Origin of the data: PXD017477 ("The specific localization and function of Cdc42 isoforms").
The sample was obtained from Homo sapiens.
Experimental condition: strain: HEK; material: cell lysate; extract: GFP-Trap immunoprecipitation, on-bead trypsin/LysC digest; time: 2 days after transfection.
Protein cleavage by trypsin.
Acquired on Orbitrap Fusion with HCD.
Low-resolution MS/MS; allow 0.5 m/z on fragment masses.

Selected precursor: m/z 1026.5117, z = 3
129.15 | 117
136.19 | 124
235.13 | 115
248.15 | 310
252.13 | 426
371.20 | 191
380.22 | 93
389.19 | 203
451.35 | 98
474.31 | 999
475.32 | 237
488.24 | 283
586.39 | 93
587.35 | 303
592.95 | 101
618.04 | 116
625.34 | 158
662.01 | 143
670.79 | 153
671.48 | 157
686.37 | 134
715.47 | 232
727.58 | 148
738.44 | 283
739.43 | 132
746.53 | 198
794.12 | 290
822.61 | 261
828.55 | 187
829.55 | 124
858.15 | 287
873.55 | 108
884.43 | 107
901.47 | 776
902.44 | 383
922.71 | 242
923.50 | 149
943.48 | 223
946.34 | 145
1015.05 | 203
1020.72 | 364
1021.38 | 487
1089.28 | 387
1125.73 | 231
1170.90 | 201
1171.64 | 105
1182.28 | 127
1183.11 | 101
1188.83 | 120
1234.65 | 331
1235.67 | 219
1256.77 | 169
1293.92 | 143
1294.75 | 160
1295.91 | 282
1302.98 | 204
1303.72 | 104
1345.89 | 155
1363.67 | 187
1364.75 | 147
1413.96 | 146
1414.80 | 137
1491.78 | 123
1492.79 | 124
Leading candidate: NHHVHLYPWSSLDGAEGSFDIKLPETK (near certain, 99%)
Formula: C140H205N37O42; Calculated monoisotopic mass: 3076.5043 Da; Precursor error: +2.9 ppm; Bonds covered: 17 of 26; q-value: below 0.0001; Organism: Homo sapiens; Neutral mass: 3076.513 Da; Order not shown by the fragments: N1-H2, P8-W9, S10-D13, G17-F19, P24-E25, T26-K27
Annotation:
129.15 | 117 (y(1)-H2O)
136.19 | 124 (imm(Y))
235.13 | 115 (b(2)-NH3)
248.15 | 310 (y(2))
252.13 | 426 (b(2))
371.20 | 191 (b(3)-H2O)
380.22 | 93 (?)
389.19 | 203 (b(3))
451.35 | 98 (b(7)^2)
474.31 | 999 (y(4))
475.32 | 237 (y(4)+i)
488.24 | 283 (b(4))
586.39 | 93 (?)
587.35 | 303 (y(5))
592.95 | 101 (b(9)^2)
618.04 | 116 (y(11)^2)
625.34 | 158 (b(5))
662.01 | 143 (?)
670.79 | 153 (?)
671.48 | 157 (?)
686.37 | 134 (?)
715.47 | 232 (y(6))
727.58 | 148 (?)
738.44 | 283 (b(6))
739.43 | 132 (b(6)+i)
746.53 | 198 (y(14)^2)
794.12 | 290 (b(13)^2)
822.61 | 261 (b(14)^2)
828.55 | 187 (y(7))
829.55 | 124 (y(7)+i)
858.15 | 287 (b(15)^2)
873.55 | 108 (?)
884.43 | 107 (b(7)-NH3)
901.47 | 776 (b(7))
902.44 | 383 (b(7)+i)
922.71 | 242 (b(16)^2)
923.50 | 149 (?)
943.48 | 223 (y(8))
946.34 | 145 (?)
1015.05 | 203 (?)
1020.72 | 364 (prec-H2O^3)
1021.38 | 487 (?)
1089.28 | 387 (y(20)^2)
1125.73 | 231 (b(20)^2)
1170.90 | 201 (y(21)^2)
1171.64 | 105 (?)
1182.28 | 127 (b(21)^2)
1183.11 | 101 (?)
1188.83 | 120 (?)
1234.65 | 331 (y(11))
1235.67 | 219 (y(11)+i)
1256.77 | 169 (?)
1293.92 | 143 (?)
1294.75 | 160 (?)
1295.91 | 282 (y(23)^2)
1302.98 | 204 (b(23)^2)
1303.72 | 104 (?)
1345.89 | 155 (?)
1363.67 | 187 (y(12))
1364.75 | 147 (y(12)+i)
1413.96 | 146 (y(25)^2)
1414.80 | 137 (?)
1491.78 | 123 (y(14))
1492.79 | 124 (y(14)+i)